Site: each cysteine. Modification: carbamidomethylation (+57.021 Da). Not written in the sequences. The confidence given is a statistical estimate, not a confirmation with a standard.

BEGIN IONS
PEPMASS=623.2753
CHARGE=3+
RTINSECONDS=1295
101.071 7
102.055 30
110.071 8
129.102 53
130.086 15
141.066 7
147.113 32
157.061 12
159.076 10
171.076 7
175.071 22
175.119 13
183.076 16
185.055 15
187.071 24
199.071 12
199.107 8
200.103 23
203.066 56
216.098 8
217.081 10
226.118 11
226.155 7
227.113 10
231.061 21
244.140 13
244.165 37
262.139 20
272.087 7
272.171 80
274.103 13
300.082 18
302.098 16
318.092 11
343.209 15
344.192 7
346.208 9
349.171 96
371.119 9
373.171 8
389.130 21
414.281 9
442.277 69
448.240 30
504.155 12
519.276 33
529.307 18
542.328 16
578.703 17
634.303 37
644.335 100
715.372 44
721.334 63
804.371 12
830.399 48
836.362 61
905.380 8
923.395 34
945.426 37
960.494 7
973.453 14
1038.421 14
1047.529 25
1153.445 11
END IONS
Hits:
1. SRVVSDADDSDSDAVSDK (secure)
Chemical formula: C72H118N22O36; Theoretical neutral mass: 1866.8079 Da; Precursor error: -2.1 ppm; Explained intensity: 72%; Protein match: Protein IWS1 homolog (IWS1, Q96ST2); Protein positions: 411-428; Taxon: Homo sapiens; Measured neutral mass: 1866.804 Da; Order taken from the database: S1-R2
Matched peaks: b6 644.335; y3 349.171; b4 442.277; y7 721.334; y8 836.362; SD internal 203.066; y1-H2O 129.102; b8 830.399; b7 715.372; b9 945.426; y6 634.303; y9 923.395; y5 519.276; y1 147.113; y4 448.240; DA internal 187.071; SD-CO internal 175.071; SDAD internal 389.130; DD internal 231.061; y2 262.139; DDS-H2O internal 300.082; b5 529.307; DAD internal 302.098; y1-NH3 130.086; SD-H2O internal 185.055; b3 343.209; y10 1038.421; SDA internal 274.103; b2 244.140; y11 1153.445; DDS internal 318.092; b2-NH3 227.113; DA-CO internal 159.076; a4 414.281; y9-H2O 905.380; VSDA internal 373.171

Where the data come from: Material from Homo sapiens was analysed. Protein cleavage by trypsin. Fragmentation: HCD.